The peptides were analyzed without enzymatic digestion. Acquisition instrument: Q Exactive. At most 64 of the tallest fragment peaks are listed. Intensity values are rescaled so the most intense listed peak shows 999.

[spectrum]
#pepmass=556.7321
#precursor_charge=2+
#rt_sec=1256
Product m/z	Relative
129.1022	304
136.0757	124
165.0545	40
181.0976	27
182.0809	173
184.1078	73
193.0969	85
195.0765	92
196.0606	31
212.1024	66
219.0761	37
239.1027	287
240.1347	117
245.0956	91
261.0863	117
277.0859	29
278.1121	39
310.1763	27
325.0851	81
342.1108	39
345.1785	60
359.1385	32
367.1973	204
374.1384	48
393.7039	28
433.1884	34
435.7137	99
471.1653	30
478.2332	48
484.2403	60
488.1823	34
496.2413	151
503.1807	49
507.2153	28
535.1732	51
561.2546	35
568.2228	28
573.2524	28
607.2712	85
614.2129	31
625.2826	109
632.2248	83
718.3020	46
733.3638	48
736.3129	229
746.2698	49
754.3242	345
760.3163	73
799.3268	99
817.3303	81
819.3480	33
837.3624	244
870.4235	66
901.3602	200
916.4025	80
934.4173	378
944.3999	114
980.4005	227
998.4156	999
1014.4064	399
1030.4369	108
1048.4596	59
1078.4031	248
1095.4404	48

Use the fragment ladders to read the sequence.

The precursor's neutral mass is 1111.450 Da, given m/z 556.7321 and charge 2+.

y ions in order from the C-terminus, measured from water plus a proton (19.018):
y1 182.0809: +163.0631 = Y
y2 239.1027: +57.0218 = G
y3 367.1973: +128.0946 = K
y4 496.2413: +129.0440 = E
y5 625.2826: +129.0413 = E
y6 754.3242: +129.0416 = E
y7 901.3602: +147.0360 = M(+15.99)
y8 998.4156: +97.0554 = P
What is left from the last y ion to MH+: 114.04 = N

We read the b series from the N-terminus, starting from a proton (1.007):
b2 212.1024: +211.0951 = a gap (could be N + P, in either order)
b3 359.1385: +147.0361 = M(+15.99)
b4 488.1823: +129.0438 = E
b6 746.2698: +258.0875 = a mass that would fit E + E
MH+ less water exceeds the last b ion by 348.18, corresponding to an unassigned stretch

For the matched peptide, NPM[Oxidation]EEEKGY, the calculated mass is 1111.449 Da.

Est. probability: 0.99
Peaks accounted for: immonium Y at 136.0757, y(1) at 182.0809, a(2) at 184.1078, b(2)-NH3 at 195.0765, b(2) at 212.1024, y(2) at 239.1027, int. PM[Oxidation] at 245.0956, int. M[Oxidation]E at 277.0859, b(3)-NH3 at 342.1108, b(3) at 359.1385, y(3) at 367.1973, int. PM[Oxidation]E at 374.1384, y(4)-H2O at 478.2332, b(4) at 488.1823, y(4) at 496.2413, int. PM[Oxidation]EE at 503.1807, int. M[Oxidation]EEE at 535.1732, y(5)-H2O at 607.2712, y(5) at 625.2826, int. PM[Oxidation]EEE at 632.2248, y(6)-H2O at 736.3129, b(6) at 746.2698, y(6) at 754.3242, int. PM[Oxidation]EEEK at 760.3163, y(7)-CH4SO at 837.3624, y(7) at 901.3602, y(8)-CH4SO at 934.4173, y(8)-H2O at 980.4005, y(8) at 998.4156